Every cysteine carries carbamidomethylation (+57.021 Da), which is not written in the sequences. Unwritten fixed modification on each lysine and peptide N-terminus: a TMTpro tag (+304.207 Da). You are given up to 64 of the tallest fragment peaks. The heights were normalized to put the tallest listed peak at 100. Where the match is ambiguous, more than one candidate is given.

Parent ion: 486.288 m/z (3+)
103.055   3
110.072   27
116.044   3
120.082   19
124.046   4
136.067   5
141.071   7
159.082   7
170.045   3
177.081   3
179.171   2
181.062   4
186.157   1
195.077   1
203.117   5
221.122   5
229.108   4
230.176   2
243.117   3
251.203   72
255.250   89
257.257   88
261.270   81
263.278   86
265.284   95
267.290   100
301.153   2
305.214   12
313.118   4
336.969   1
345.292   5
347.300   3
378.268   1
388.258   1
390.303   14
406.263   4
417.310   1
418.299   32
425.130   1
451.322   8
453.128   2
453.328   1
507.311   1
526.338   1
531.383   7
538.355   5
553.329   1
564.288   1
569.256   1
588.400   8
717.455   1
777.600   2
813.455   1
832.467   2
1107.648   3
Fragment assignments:
451.322,y1 +K
538.355,y2 +S
418.299,b1 +I
531.383,b2 +L
588.400,b3 +G
717.455,b4 +E
832.467,b5 +D
390.303,a1
305.214,tag ion
Candidate: ILGEDSSK
Chance of being right: 90%
Competing matches: -
Modified residues: only the fixed ones; Theoretical neutral mass: 1455.8430 Da; Matched intensity: 11%; Bonds covered: 7 of 7; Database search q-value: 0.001

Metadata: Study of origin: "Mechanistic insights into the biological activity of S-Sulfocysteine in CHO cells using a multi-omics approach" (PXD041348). The sample was sourced from Cricetulus griseus. Sample details: run type: fraction series; strain: CHO-K1 GS; material: cells; extract: tryptic peptides, high pH reversed-phase fraction; fraction: fraction 2. Protein digestion was performed with trypsin. Spectrometer: timsTOF Pro.